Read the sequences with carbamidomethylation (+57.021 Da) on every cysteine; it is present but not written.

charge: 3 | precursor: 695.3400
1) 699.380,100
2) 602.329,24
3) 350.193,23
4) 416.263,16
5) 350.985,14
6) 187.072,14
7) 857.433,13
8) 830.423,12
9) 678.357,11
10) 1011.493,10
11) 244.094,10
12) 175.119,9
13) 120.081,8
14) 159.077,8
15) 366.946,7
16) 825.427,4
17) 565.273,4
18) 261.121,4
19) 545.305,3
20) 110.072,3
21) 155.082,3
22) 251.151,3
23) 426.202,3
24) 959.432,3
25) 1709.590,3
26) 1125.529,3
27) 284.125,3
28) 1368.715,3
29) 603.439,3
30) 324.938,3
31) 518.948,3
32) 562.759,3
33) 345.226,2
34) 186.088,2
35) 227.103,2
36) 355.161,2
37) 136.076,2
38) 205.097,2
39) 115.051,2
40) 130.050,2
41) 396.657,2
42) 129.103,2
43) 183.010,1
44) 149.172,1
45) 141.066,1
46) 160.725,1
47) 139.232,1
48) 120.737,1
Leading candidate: GLHEQIFGQGGEMPGEAAVR via the M+1 peak 70%; GLHEQIFGQ[Deamidated]GGEMPGEAAVR 20%
Either deamidation, or the instrument picked a heavier isotope.
Protein match: DNA polymerase subunit gamma-1 (POLG, P54098)
Taxon: Homo sapiens
Ions assigned, taking the likeliest candidate: 110.07 -> immonium H, 115.05 -> int GG, 120.08 -> immonium F, 155.08 -> int PG, 159.08 -> int GE-CO, 175.12 -> y1+, 186.09 -> int GQ, 187.07 -> int GE, 205.10 -> int FG, 244.09 -> int GGE, 251.15 -> int LH, 284.13 -> int PGE, 345.23 -> y3+, 350.19 -> y7++, 355.16 -> int PGEA, 416.26 -> y4+, 426.20 -> int PGEAA, 545.31 -> y5+, 565.27 -> b5+, 602.33 -> y6+, 678.36 -> b6+, 699.38 -> y7+, 825.43 -> b7+, 830.42 -> y8+

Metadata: The sample is from Homo sapiens. The digesting enzyme was trypsin. Ions fragmented via HCD.